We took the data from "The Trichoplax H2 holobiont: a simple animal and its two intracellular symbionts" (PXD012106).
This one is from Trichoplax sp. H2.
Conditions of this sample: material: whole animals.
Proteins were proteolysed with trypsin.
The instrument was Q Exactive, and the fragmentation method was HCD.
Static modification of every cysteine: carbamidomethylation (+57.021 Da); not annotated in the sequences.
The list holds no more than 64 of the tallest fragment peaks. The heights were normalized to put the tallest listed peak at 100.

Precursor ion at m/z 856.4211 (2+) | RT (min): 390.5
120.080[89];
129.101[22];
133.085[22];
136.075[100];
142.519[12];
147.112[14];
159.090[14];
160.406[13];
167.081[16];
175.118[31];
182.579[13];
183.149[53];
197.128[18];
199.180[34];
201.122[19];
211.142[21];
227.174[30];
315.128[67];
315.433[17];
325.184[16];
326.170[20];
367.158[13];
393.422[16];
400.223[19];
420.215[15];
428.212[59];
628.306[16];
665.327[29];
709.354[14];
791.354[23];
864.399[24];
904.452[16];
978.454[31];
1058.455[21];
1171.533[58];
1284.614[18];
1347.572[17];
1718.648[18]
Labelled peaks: 120.080 [immonium F], 315.128 [b(4)], 428.212 [b(5)], 1171.533 [y(11)], 175.118 [y(1)], 1058.455 [y(10)], 1284.614 [y(12)], 420.215 [y(4)], 709.354 [y(7)]
Candidates, best first:
- DAAGLILDSM[+15.9949]AFASTGR, fairly high, 90%
Formula: C72H118N20O26S
Calculated mass: 1710.8247 Da
Precursor mass error: +1.7 ppm
Explained intensity: 36%
Bond coverage: 7 of 16
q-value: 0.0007
Protein match: Aminopeptidase (TRIADDRAFT_63531, B3RHX6)
Location: 692-708
Precursor neutral mass: 1710.828 Da